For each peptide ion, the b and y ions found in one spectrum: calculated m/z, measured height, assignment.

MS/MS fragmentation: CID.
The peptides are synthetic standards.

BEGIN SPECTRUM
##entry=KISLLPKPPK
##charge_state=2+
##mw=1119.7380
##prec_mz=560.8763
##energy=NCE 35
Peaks
242.186 | 4 = b(2)
244.166 | 29 = y(2)
278.197 | 3 = b(5)(2+)
329.218 | 7 = b(3)
340.229 | 13 = y(6)(2+)
341.218 | 36 = y(3)
439.297 | 20 = b(8)(2+)
440.287 | 11 = y(8)(2+)
442.302 | 18 = b(4)
469.313 | 15 = y(4)
487.823 | 34 = b(9)(2+)
496.829 | 44 = y(9)(2+)
555.386 | 21 = b(5)
566.366 | 9 = y(5)
652.439 | 64 = b(6)
679.450 | 10 = y(6)
780.534 | 16 = b(7)
792.534 | 10 = y(7)
877.587 | 100 = b(8)
879.566 | 35 = y(8)
974.640 | 31 = b(9)
992.650 | 59 = y(9)
END SPECTRUM

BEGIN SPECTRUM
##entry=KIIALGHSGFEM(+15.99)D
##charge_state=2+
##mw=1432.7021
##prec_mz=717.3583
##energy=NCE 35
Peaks
242.186 | 6 = b(2)
281.080 | 11 = y(2)
355.270 | 13 = b(3)
367.240 | 1 = b(7)(2+)
410.123 | 5 = y(3)
419.655 | 1 = y(7)(2+)
426.307 | 12 = b(4)
439.266 | 1 = b(9)(2+)
448.166 | 14 = y(8)(2+)
512.801 | 2 = b(10)(2+)
539.392 | 39 = b(5)
540.227 | 7 = y(10)(2+)
557.191 | 5 = y(4)
577.322 | 19 = b(11)(2+)
596.413 | 7 = b(6)
596.769 | 7 = y(11)(2+)
614.213 | 5 = y(5)
650.840 | 100 = b(12)(2+)
653.311 | 7 = y(12)(2+)
701.245 | 19 = y(6)
733.472 | 23 = b(7)
820.504 | 10 = b(8)
838.304 | 10 = y(7)
877.525 | 11 = b(9)
895.325 | 64 = y(8)
1008.409 | 26 = y(9)
1024.594 | 15 = b(10)
1079.446 | 48 = y(10)
1153.636 | 25 = b(11)
1192.530 | 48 = y(11)
1300.672 | 1 = b(12)
1305.614 | 20 = y(12)
END SPECTRUM

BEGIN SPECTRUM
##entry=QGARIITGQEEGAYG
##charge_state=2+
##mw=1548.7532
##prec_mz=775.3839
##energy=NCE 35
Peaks
239.103 | 7 = y(2)
257.124 | 1 = b(3)
310.140 | 1 = y(3)
367.161 | 2 = y(4)
399.235 | 1 = b(8)(2+)
413.226 | 3 = b(4)
463.264 | 1 = b(9)(2+)
496.204 | 7 = y(5)
526.310 | 6 = b(5)
527.786 | 3 = b(10)(2+)
592.307 | 6 = b(11)(2+)
620.818 | 21 = b(12)(2+)
625.246 | 13 = y(6)
639.394 | 39 = b(6)
647.325 | 47 = y(12)(2+)
656.336 | 100 = b(13)(2+)
711.355 | 6 = y(14)(2+)
737.868 | 99 = b(14)(2+)
740.441 | 21 = b(7)
753.305 | 5 = y(7)
797.463 | 5 = b(8)
810.326 | 9 = y(8)
911.374 | 24 = y(9)
925.521 | 18 = b(9)
1024.458 | 4 = y(10)
1054.564 | 13 = b(10)
1137.542 | 2 = y(11)
1183.607 | 16 = b(11)
1240.628 | 4 = b(12)
1293.643 | 1 = y(12)
1311.665 | 15 = b(13)
1364.680 | 1 = y(13)
1421.702 | 1 = y(14)
END SPECTRUM

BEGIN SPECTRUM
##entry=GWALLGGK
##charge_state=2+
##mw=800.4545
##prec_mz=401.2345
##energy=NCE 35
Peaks
147.113 | 1 = y(1)
204.134 | 1 = y(2)
244.108 | 60 = b(2)
244.166 | 60 = y(5)(2+)
261.156 | 11 = y(3)
279.684 | 1 = y(6)(2+)
315.145 | 14 = b(3)
372.724 | 2 = y(7)(2+)
374.240 | 10 = y(4)
428.229 | 6 = b(4)
487.324 | 21 = y(5)
541.313 | 8 = b(5)
558.361 | 100 = y(6)
598.335 | 2 = b(6)
655.356 | 1 = b(7)
744.440 | 1 = y(7)
END SPECTRUM

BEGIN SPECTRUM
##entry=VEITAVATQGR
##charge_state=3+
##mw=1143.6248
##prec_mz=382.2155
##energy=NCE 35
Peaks
175.119 | 3 = y(1)
229.118 | 100 = b(2)
231.127 | 4 = y(4)(2+)
232.140 | 3 = y(2)
266.646 | 2 = y(5)(2+)
316.180 | 1 = y(6)(2+)
342.202 | 27 = b(3)
351.698 | 2 = y(7)(2+)
360.199 | 5 = y(3)
402.222 | 1 = y(8)(2+)
443.250 | 3 = b(4)
458.764 | 7 = y(9)(2+)
461.247 | 3 = y(4)
514.287 | 61 = b(5)
523.285 | 2 = y(10)(2+)
532.284 | 3 = y(5)
613.356 | 13 = b(6)
631.352 | 1 = y(6)
684.393 | 14 = b(7)
702.389 | 1 = y(7)
785.440 | 2 = b(8)
803.437 | 1 = y(8)
END SPECTRUM

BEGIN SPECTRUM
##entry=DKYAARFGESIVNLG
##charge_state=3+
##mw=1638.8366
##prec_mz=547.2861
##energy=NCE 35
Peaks
189.123 | 15 = y(2)
204.100 | 1 = b(3)(2+)
244.129 | 3 = b(2)
275.137 | 1 = b(5)(2+)
303.166 | 14 = y(3)
353.188 | 2 = b(6)(2+)
402.235 | 6 = y(4)
407.193 | 2 = b(3)
455.233 | 3 = b(8)(2+)
515.319 | 4 = y(5)
519.754 | 24 = b(9)(2+)
549.267 | 1 = b(5)
563.270 | 6 = b(10)(2+)
581.814 | 1 = y(11)(2+)
602.351 | 3 = y(6)
617.333 | 1 = y(12)(2+)
619.812 | 86 = b(11)(2+)
669.346 | 100 = b(12)(2+)
698.865 | 3 = y(13)(2+)
705.368 | 2 = b(6)
731.393 | 1 = y(7)
782.910 | 16 = b(14)(2+)
788.415 | 1 = y(8)
852.436 | 1 = b(7)
909.458 | 1 = b(8)
935.483 | 1 = y(9)
1038.500 | 1 = b(9)
1091.584 | 1 = y(10)
1125.532 | 1 = b(10)
1162.621 | 1 = y(11)
END SPECTRUM

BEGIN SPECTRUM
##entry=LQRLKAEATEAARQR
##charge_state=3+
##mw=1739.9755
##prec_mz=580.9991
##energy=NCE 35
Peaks
175.119 | 7 = y(1)
230.143 | 1 = y(3)(2+)
242.150 | 5 = b(2)
256.171 | 1 = b(4)(2+)
301.180 | 43 = y(5)(2+)
303.178 | 9 = y(2)
320.219 | 1 = b(5)(2+)
355.737 | 7 = b(6)(2+)
365.701 | 3 = y(6)(2+)
398.251 | 18 = b(3)
416.225 | 4 = y(7)(2+)
420.259 | 5 = b(7)(2+)
451.744 | 100 = y(8)(2+)
455.777 | 7 = b(8)(2+)
459.279 | 3 = y(3)
506.301 | 4 = b(9)(2+)
511.335 | 8 = b(4)
516.265 | 6 = y(9)(2+)
530.316 | 6 = y(4)
551.784 | 15 = y(10)(2+)
601.353 | 7 = y(5)
606.341 | 4 = b(11)(2+)
615.831 | 27 = y(11)(2+)
639.430 | 14 = b(5)
641.859 | 3 = b(12)(2+)
672.373 | 41 = y(12)(2+)
710.467 | 9 = b(6)
719.910 | 34 = b(13)(2+)
730.395 | 7 = y(6)
750.424 | 3 = y(13)(2+)
783.939 | 51 = b(14)(2+)
814.453 | 13 = y(14)(2+)
831.443 | 3 = y(7)
839.510 | 41 = b(7)
902.480 | 1 = y(8)
910.547 | 6 = b(8)
1011.595 | 1 = b(9)
1031.523 | 1 = y(9)
1102.560 | 1 = y(10)
1140.637 | 12 = b(10)
1211.674 | 1 = b(11)
1230.655 | 1 = y(11)
1282.711 | 1 = b(12)
1343.739 | 1 = y(12)
END SPECTRUM

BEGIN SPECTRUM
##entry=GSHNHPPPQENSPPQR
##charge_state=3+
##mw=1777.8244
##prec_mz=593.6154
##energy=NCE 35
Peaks
175.119 | 1 = y(1)
249.145 | 4 = y(4)(2+)
282.120 | 1 = b(3)
292.661 | 1 = y(5)(2+)
303.178 | 1 = y(2)
315.641 | 1 = b(6)(2+)
349.683 | 2 = y(6)(2+)
364.167 | 2 = b(7)(2+)
396.163 | 2 = b(4)
400.230 | 3 = y(3)
412.694 | 2 = b(8)(2+)
414.204 | 1 = y(7)(2+)
476.723 | 13 = b(9)(2+)
478.233 | 1 = y(8)(2+)
497.283 | 22 = y(4)
526.760 | 7 = y(9)(2+)
533.221 | 41 = b(5)
541.244 | 18 = b(10)(2+)
575.286 | 10 = y(10)(2+)
584.315 | 18 = y(5)
598.266 | 1 = b(11)(2+)
623.812 | 100 = y(11)(2+)
630.274 | 3 = b(6)
641.782 | 18 = b(12)(2+)
690.308 | 1 = b(13)(2+)
692.342 | 3 = y(12)(2+)
698.358 | 11 = y(6)
727.327 | 2 = b(7)
738.834 | 1 = b(14)(2+)
749.363 | 7 = y(13)(2+)
817.893 | 1 = y(14)(2+)
824.380 | 1 = b(8)
827.401 | 8 = y(7)
861.409 | 1 = y(15)(2+)
952.438 | 2 = b(9)
955.459 | 1 = y(8)
1052.512 | 1 = y(9)
1081.481 | 1 = b(10)
1149.565 | 1 = y(10)
1246.617 | 1 = y(11)
1282.556 | 1 = b(12)
END SPECTRUM

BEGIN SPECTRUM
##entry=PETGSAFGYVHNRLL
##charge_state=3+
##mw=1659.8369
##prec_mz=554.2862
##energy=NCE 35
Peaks
201.147 | 1 = y(3)(2+)
227.103 | 8 = b(2)
245.186 | 1 = y(2)
258.169 | 1 = y(4)(2+)
326.698 | 7 = y(5)(2+)
328.150 | 3 = b(3)
376.232 | 3 = y(6)(2+)
385.172 | 1 = b(4)
401.287 | 2 = y(3)
457.764 | 1 = y(7)(2+)
472.204 | 1 = b(5)
486.275 | 4 = y(8)(2+)
515.330 | 8 = y(4)
543.241 | 4 = b(6)
559.809 | 1 = y(9)(2+)
573.764 | 1 = b(11)(2+)
595.327 | 4 = y(10)(2+)
630.786 | 1 = b(12)(2+)
638.844 | 7 = y(11)(2+)
652.389 | 20 = y(5)
667.354 | 16 = y(12)(2+)
690.309 | 1 = b(7)
708.836 | 8 = b(13)(2+)
717.878 | 100 = y(13)(2+)
747.331 | 3 = b(8)
751.457 | 4 = y(6)
765.378 | 3 = b(14)(2+)
782.399 | 20 = y(14)(2+)
910.394 | 2 = b(9)
914.521 | 1 = y(7)
971.542 | 2 = y(8)
1009.463 | 1 = b(10)
1118.611 | 1 = y(9)
1189.648 | 1 = y(10)
1260.564 | 1 = b(12)
1276.680 | 1 = y(11)
1333.701 | 1 = y(12)
END SPECTRUM

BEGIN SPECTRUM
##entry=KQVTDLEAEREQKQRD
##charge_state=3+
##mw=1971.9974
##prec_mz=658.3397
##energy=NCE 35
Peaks
229.142 | 1 = b(4)(2+)
257.161 | 1 = b(2)
290.146 | 1 = y(2)
337.683 | 1 = y(5)(2+)
343.198 | 1 = b(6)(2+)
356.229 | 2 = b(3)
402.204 | 1 = y(6)(2+)
418.204 | 2 = y(3)
443.237 | 4 = b(8)(2+)
457.277 | 1 = b(4)
480.254 | 9 = y(7)(2+)
544.776 | 1 = y(8)(2+)
546.299 | 2 = y(4)
572.304 | 11 = b(5)
580.294 | 21 = y(9)(2+)
585.809 | 2 = b(10)(2+)
644.816 | 9 = y(10)(2+)
650.331 | 1 = b(11)(2+)
674.358 | 3 = y(5)
685.388 | 6 = b(6)
701.358 | 38 = y(11)(2+)
714.360 | 1 = b(12)(2+)
758.871 | 14 = y(12)(2+)
778.407 | 2 = b(13)(2+)
803.401 | 1 = y(6)
809.395 | 60 = y(13)(2+)
814.430 | 5 = b(7)
842.437 | 1 = b(14)(2+)
858.929 | 80 = y(14)(2+)
885.468 | 1 = b(8)
920.487 | 1 = b(15)(2+)
922.958 | 100 = y(15)(2+)
959.502 | 1 = y(7)
1014.510 | 1 = b(9)
1088.544 | 1 = y(8)
1159.581 | 1 = y(9)
1170.611 | 1 = b(10)
1299.654 | 1 = b(11)
1401.708 | 1 = y(11)
1427.713 | 1 = b(12)
1555.807 | 1 = b(13)
END SPECTRUM

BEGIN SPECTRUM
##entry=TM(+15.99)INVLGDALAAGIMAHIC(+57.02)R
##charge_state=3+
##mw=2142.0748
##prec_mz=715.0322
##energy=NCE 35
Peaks
249.090 | 7 = b(2)
293.150 | 1 = y(4)(2+)
328.668 | 1 = y(5)(2+)
335.150 | 2 = y(2)
362.174 | 4 = b(3)
394.189 | 1 = y(6)(2+)
448.234 | 2 = y(3)
476.217 | 3 = b(4)
479.241 | 1 = y(8)(2+)
514.760 | 3 = y(9)(2+)
550.279 | 4 = y(10)(2+)
575.286 | 12 = b(5)
585.293 | 5 = y(4)
642.339 | 6 = y(12)(2+)
656.330 | 5 = y(5)
688.370 | 14 = b(6)
699.853 | 8 = y(13)(2+)
728.363 | 18 = y(14)(2+)
745.391 | 1 = b(7)
784.905 | 68 = y(15)(2+)
787.370 | 7 = y(6)
834.440 | 19 = y(16)(2+)
848.431 | 2 = b(17)(2+)
860.418 | 1 = b(8)
891.461 | 50 = y(17)(2+)
900.454 | 4 = y(7)
931.455 | 1 = b(9)
948.003 | 100 = y(18)(2+)
957.476 | 10 = y(8)
984.989 | 2 = b(19)(2+)
1021.521 | 2 = y(19)(2+)
1028.513 | 4 = y(9)
1044.539 | 1 = b(10)
1099.550 | 2 = y(10)
1115.577 | 2 = b(11)
1186.614 | 3 = b(12)
1212.634 | 1 = y(11)
1243.635 | 1 = b(13)
1283.671 | 2 = y(12)
1356.719 | 1 = b(14)
1455.719 | 1 = y(14)
1558.797 | 1 = b(16)
1568.804 | 1 = y(15)
END SPECTRUM

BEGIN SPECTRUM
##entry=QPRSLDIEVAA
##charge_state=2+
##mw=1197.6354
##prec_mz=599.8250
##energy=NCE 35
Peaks
226.119 | 1 = b(2)
260.160 | 3 = y(3)
349.185 | 1 = b(6)(2+)
382.220 | 1 = b(3)
389.203 | 4 = y(4)
405.727 | 1 = b(7)(2+)
469.252 | 1 = b(4)
470.248 | 12 = b(8)(2+)
487.269 | 1 = y(9)(2+)
502.287 | 4 = y(5)
519.783 | 70 = b(9)(2+)
535.796 | 1 = y(10)(2+)
555.301 | 100 = b(10)(2+)
582.336 | 10 = b(5)
617.314 | 1 = y(6)
697.363 | 2 = b(6)
810.447 | 5 = b(7)
817.430 | 1 = y(8)
939.489 | 10 = b(8)
973.531 | 1 = y(9)
1038.558 | 7 = b(9)
1070.584 | 1 = y(10)
1109.595 | 1 = b(10)
END SPECTRUM